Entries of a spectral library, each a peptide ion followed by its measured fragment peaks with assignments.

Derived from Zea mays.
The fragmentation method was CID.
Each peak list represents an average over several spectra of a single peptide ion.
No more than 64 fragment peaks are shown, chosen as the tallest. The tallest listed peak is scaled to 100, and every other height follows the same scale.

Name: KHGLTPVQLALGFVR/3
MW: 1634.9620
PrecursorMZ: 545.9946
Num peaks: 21
367.217 9 b7(2+)
421.246 14 y3
431.245 22 b8(2+)
443.259 11
478.268 66 y4
487.784 17 b9(2+)
509.304 7 a5
519.296 11 b5-H2O
537.308 19 b5
574.325 6 y5-NH3
591.352 78 y5
662.387 100 y6
705.430 9 a7
715.418 11 b7-H2O
733.424 50 b7
750.448 9
775.469 73 y7
861.479 37 b8
886.500 19 y8-NH3
903.531 36 y8
1045.602 7 b10
Confidence: 0.99

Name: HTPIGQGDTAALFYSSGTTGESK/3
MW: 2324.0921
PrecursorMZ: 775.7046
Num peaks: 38
413.195 24
449.241 14 b4
454.206 16 b9(2+)
480.722 26 b10-H2O(2+)
489.727 24 b10(2+)
521.246 11 y5
525.246 40 b11(2+)
560.260 35
581.787 20 b12(2+)
582.288 28 b12(2+) 13C
622.292 12 y6
655.321 13 b13(2+)
661.308 15 y7-H2O
674.819 98
679.315 51 y7
691.328 23
762.389 18
766.346 67 y8
766.888 13
777.349 28
777.381 29
806.361 16 b8
833.424 24
835.365 14 y9-H2O
853.376 100 y9
889.405 14 b9-H2O
890.388 37 b9-NH3
907.414 15 b9
946.501 17
978.450 33 b10
991.432 37
1016.439 84 y10
1049.487 70 b11
1059.585 17
1138.502 28
1162.568 44 b12
1163.512 35 y11
1276.590 11 y12
Confidence: 0.99

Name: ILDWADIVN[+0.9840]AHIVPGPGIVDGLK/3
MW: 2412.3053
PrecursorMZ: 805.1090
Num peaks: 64
199.177 9 a2
211.102 7
227.172 7 b2
342.198 34 b3
407.751 7
500.281 18 a4
503.741 8
528.279 7 b4
531.308 15 y5
600.299 9
616.302 8 b11-H2O(2+)
636.338 15
636.812 8
651.878 9
673.389 7
675.786 10
681.841 7 b12(2+)
691.374 8 y20(3+)
692.367 13
696.825 10
715.352 8
730.048 7
731.388 19 b13(2+)
735.882 7 y15-NH3(2+)
744.391 14
745.404 10
749.421 7
757.554 8
767.404 8 y22(3+)
778.681 8
793.941 16 y16(2+)
799.438 9
800.358 7
800.742 7
802.905 9
806.738 16
807.336 7
807.453 7
807.928 7
815.480 9
818.428 8
827.420 10 b7
837.366 9
847.032 8
850.478 10 y17(2+)
851.003 8
863.460 9
907.992 40 y18(2+)
908.984 8
909.019 11
935.447 7
943.508 46 y19(2+)
952.536 27 y10
955.540 7
1012.457 7
1036.544 20 y20(2+)
1037.047 29 y20(2+) 13C
1038.537 10
1042.510 8
1051.505 7
1094.064 100 y21(2+)
1150.602 13 y22(2+)
1151.130 7
1153.091 13
Confidence: 0.99